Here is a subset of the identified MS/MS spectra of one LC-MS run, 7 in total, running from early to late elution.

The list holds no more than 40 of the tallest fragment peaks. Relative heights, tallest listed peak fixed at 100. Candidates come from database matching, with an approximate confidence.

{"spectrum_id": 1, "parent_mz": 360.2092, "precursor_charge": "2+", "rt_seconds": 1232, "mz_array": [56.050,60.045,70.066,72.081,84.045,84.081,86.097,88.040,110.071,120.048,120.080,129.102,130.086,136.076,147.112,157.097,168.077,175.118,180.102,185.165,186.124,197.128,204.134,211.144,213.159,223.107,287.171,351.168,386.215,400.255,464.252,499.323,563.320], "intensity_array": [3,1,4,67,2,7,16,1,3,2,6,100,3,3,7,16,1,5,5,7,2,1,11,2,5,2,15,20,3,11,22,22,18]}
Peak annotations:
147.11 → y1
204.13 → y2
351.17 → y3
464.25 → y4
563.32 → y5
157.10 → b2
130.09 → y1-NH3
186.12 → y2-H2O
287.17 → y3-CH4SO
400.26 → y4-CH4SO
499.32 → y5-CH4SO
129.10 → a2
185.17 → int(VL-CO)
213.16 → int(VL)
72.08 → imm(V)
84.08 → imm(K-NH3)
86.10 → imm(L/I)
ID: GVVLM(+15.99)GK
Confidence in the match: confident, 99%
Modifications: oxidation on M5 | Stretches of unproven order: G1-V2

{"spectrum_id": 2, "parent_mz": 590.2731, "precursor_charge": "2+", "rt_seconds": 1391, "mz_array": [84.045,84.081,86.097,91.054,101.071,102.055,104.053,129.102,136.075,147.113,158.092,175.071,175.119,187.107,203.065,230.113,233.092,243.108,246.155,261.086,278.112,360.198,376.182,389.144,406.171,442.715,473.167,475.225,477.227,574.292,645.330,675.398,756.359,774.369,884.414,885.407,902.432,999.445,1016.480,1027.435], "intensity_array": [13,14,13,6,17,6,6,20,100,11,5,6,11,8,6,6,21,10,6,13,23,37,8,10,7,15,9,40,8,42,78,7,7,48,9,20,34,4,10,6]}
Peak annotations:
175.12 → y1
246.16 → y2
360.20 → y3
475.23 → y4
574.29 → y5
645.33 → y6
774.37 → y7
902.43 → y8
1016.48 → y9
278.11 → b2
406.17 → b3
158.09 → y1-NH3
756.36 → y7-H2O
884.41 → y8-H2O
885.41 → y8-NH3
442.72 → y8-H2O²⁺
999.45 → y9-NH3
261.09 → b2-NH3
389.14 → b3-NH3
243.11 → int(NQ)
84.05 → imm(E-H2O)
101.07 → imm(Q)
102.06 → imm(E)
136.08 → imm(Y)
ID: YNQEAVDNAR
Confidence in the match: confident, 99%
Modifications: none | Stretches of unproven order: none

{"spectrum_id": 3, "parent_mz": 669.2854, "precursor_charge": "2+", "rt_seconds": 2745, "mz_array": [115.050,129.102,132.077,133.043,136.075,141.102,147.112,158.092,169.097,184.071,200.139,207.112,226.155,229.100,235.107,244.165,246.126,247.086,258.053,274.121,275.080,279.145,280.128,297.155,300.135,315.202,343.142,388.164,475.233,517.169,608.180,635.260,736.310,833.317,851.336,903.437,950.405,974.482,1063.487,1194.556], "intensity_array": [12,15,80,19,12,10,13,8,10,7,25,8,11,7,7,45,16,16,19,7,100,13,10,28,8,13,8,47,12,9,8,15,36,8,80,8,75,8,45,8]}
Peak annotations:
147.11 → y1
244.17 → y2
315.20 → y3
475.23 → y4
635.26 → y5
736.31 → y6
851.34 → y7
950.41 → y8
1063.49 → y9
275.08 → b2
388.16 → b3
129.10 → y1-H2O
226.16 → y2-H2O
258.05 → b2-NH3
247.09 → a2
141.10 → int(AP-CO)
169.10 → int(AP)
246.13 → int(C(+57.02)L-CO)
274.12 → int(C(+57.02)L)
133.04 → imm(C(cam))
ID: NC(+57.02)LVDTC(+57.02)C(+57.02)APK
Confidence in the match: confident, 99%
Modifications: carbamidomethylation on C2, carbamidomethylation on C7 and carbamidomethylation on C8 | Stretches of unproven order: N1-C2

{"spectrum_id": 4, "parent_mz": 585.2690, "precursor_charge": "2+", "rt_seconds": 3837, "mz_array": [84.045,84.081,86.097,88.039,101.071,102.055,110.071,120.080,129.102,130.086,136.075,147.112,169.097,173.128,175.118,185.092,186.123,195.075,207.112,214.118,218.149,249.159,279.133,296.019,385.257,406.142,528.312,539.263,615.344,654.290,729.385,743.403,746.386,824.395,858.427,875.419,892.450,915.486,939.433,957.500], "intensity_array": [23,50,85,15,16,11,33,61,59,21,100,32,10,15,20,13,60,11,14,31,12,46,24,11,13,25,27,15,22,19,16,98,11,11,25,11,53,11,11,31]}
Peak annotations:
147.11 → y1
528.31 → y5
615.34 → y6
746.39 → y7
129.10 → y1-H2O
130.09 → y1-NH3
875.42 → y8-H2O
406.14 → b3-H2O
102.06 → a1
84.05 → imm(E-H2O)
84.08 → imm(K-NH3)
86.10 → imm(L/I)
120.08 → imm(F)
ID: EFM(+15.99)MSPGNIK
Confidence in the match: fairly confident, 90%
Modifications: oxidation on M3 | Stretches of unproven order: E1-M3, P6-I9

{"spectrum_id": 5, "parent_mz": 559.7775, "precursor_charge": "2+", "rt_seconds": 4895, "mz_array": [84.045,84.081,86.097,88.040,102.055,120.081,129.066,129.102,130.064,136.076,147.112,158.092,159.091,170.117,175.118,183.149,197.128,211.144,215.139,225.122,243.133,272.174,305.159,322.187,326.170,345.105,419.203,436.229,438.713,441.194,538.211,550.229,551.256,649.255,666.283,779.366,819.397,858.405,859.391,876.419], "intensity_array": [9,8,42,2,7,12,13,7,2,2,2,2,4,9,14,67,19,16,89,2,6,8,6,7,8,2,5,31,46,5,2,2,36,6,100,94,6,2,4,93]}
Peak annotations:
175.12 → y1
322.19 → y2
436.23 → y3
551.26 → y4
666.28 → y5
779.37 → y6
876.42 → y7
438.71 → y7²⁺
243.13 → b2
158.09 → y1-NH3
305.16 → y2-NH3
419.20 → y3-NH3
649.26 → y5-NH3
858.41 → y7-H2O
859.39 → y7-NH3
225.12 → b2-H2O
102.06 → a1
215.14 → a2
183.15 → int(IP-CO)
211.14 → int(IP)
326.17 → int(PLD)
345.11 → int(DDN)
441.19 → int(PLDD)
84.05 → imm(E-H2O)
86.10 → imm(L/I)
88.04 → imm(D)
120.08 → imm(F)
ID: EIPLDDNFR
Confidence in the match: confident, 99%
Modifications: none | Stretches of unproven order: E1-I2

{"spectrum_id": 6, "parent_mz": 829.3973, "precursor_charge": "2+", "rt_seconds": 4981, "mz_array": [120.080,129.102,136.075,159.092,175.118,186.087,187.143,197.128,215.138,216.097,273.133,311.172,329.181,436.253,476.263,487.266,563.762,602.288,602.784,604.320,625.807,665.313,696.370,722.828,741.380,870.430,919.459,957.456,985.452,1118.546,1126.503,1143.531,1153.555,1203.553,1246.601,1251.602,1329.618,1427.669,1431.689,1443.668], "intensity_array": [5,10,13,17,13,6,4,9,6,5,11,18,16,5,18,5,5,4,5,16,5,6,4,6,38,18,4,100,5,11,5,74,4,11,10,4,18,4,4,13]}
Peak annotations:
175.12 → y1
476.26 → y4
604.32 → y5
741.38 → y6
870.43 → y7
957.46 → y8
1143.53 → y9
1329.62 → y10
665.31 → y10²⁺
1443.67 → y11
215.14 → b2
329.18 → b3
1126.50 → y9-NH3
563.76 → y9-NH3²⁺
197.13 → b2-H2O
311.17 → b3-H2O
187.14 → a2
186.09 → int(QG)
216.10 → int(TN)
159.09 → imm(W)
ID: ITNWWSEHQGMLR
Confidence in the match: confident, 99%
Modifications: none | Stretches of unproven order: I1-T2, G10-L12

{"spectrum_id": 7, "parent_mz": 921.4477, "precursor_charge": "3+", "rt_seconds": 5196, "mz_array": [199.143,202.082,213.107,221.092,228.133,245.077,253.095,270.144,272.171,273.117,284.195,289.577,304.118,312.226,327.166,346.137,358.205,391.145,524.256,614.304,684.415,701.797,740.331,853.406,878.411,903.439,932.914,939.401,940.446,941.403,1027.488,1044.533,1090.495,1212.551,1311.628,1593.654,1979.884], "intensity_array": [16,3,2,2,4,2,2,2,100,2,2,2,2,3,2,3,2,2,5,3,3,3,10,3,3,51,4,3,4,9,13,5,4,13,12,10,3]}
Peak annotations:
272.17 → y2
524.26 → y4
740.33 → y6
853.41 → y7
940.45 → y8
1027.49 → y9
1212.55 → y11
1311.63 → y12
932.91 → y17²⁺
199.14 → b2
312.23 → b3
202.08 → int(SN)
228.13 → int(NI)
273.12 → int(SNA)
391.15 → int(TSSD)
ID: VVLSNASNITSSDYVNASSITDHDPR
Confidence in the match: fairly confident, 90%
Modifications: none | Stretches of unproven order: S4-I9, T10-Y14, N16-A17, T21-D22, H23-D24, P25-R26

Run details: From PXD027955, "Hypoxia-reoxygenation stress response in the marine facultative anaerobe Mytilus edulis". This one is from Mytilus edulis. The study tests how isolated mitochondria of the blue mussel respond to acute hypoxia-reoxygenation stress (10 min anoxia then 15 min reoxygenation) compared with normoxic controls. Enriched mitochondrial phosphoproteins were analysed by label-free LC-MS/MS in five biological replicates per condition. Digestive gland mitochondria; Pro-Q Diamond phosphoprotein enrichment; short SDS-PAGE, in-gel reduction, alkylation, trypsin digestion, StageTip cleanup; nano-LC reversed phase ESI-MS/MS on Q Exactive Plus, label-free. Conditions of this sample: material: digestive gland mitochondria; extract: phosphoprotein enrichment; treatment: hypoxia-reoxygenation (10 min anoxia, 15 min reoxygenation). Peptides were produced with trypsin as the protease.